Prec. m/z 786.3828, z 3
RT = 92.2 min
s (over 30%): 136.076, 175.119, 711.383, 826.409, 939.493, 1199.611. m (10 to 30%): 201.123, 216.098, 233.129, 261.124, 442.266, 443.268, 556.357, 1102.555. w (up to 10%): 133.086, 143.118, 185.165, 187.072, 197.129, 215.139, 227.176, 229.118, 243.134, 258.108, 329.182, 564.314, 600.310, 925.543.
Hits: {"LSNAEVTDAQEPYLDFFLER": "90%"}
Theoretical neutral mass: 2356.1223 Da; Precursor mass error: +1.8 ppm; Intensity explained: 83%; Bond coverage: 8 of 19; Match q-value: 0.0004; Precursor neutral mass: 2356.127 Da; Order taken from the database: L1-S2, N3-E11, F17-E19
Assignments: 136.076: imm. Y; 175.119: y1; 187.072: DA internal; 201.123: b2; 215.139: LE-CO internal; 229.118: EV internal; 233.129: PY-CO internal; 243.134: LE internal; 258.108: QE internal; 261.124: PY internal; 564.314: y4; 600.310: y9++; 711.383: y5; 826.409: y6; 939.493: y7; 1102.555: y8; 1199.611: y9

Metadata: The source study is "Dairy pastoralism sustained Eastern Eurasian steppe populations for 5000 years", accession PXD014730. Dental calculus demineralized, proteins extracted with a modified SP3 protocol, digested and analysed by LC-MS/MS on a Thermo Q Exactive. The sample: organism: Homo sapiens (ancient); material: dental calculus; extract: demineralized, SP3 protein extraction. Proteolysis was carried out with trypsin. The measurements were made on Q Exactive.